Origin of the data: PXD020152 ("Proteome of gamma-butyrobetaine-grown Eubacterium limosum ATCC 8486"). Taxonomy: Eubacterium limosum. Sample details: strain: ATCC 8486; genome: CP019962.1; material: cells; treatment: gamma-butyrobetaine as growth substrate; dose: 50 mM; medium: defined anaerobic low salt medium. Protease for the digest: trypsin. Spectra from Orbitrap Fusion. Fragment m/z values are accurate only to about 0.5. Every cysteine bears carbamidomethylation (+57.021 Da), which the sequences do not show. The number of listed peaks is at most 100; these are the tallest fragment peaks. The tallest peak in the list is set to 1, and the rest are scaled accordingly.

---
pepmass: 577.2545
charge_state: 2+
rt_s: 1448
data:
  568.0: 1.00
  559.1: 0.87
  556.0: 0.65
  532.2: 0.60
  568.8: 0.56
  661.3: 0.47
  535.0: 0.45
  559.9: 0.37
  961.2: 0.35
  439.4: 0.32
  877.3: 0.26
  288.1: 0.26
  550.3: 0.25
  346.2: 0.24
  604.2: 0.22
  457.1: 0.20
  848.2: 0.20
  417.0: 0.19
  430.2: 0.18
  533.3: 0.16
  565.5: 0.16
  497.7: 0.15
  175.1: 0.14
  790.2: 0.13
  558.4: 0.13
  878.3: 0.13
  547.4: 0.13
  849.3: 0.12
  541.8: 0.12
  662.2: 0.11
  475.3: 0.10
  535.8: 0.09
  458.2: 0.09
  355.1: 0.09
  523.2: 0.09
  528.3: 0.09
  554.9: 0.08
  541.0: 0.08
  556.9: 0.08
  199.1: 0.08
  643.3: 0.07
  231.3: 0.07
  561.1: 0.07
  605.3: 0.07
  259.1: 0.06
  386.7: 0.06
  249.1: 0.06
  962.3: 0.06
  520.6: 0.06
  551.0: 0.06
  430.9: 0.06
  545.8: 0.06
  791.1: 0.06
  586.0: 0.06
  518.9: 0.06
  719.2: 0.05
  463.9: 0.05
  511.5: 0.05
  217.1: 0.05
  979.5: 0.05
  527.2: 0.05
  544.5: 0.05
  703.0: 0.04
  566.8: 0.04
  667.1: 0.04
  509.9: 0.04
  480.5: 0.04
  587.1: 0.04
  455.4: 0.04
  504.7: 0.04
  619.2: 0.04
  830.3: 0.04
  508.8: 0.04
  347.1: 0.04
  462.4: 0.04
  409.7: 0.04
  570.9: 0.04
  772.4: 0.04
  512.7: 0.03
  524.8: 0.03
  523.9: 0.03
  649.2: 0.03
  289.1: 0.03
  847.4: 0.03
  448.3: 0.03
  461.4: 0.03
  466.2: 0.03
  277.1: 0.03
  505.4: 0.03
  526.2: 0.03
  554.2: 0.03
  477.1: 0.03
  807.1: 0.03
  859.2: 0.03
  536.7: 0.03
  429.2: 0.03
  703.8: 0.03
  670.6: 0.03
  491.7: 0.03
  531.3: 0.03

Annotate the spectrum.
prec-H2O 2+ 568.0
y4 532.2
y5 661.3
b8-H2O 961.2
y7 2+ 439.4
y7 877.3
y2 288.1
b3-H2O 346.2
b5-H2O 604.2
b7-H2O 848.2
y4 iso1 533.3
y1 175.1
y6 790.2
y7 iso1 878.3
b7-H2O iso1 849.3
y5 iso1 662.2
y5-H2O 643.3
b5-H2O iso1 605.3
b2-H2O 259.1
a2 249.1
b8-H2O iso1 962.3
y6 iso1 791.1
b6-H2O 719.2
b8 979.5
b2 277.1

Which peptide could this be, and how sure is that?
EFSEEDEIR - 0.99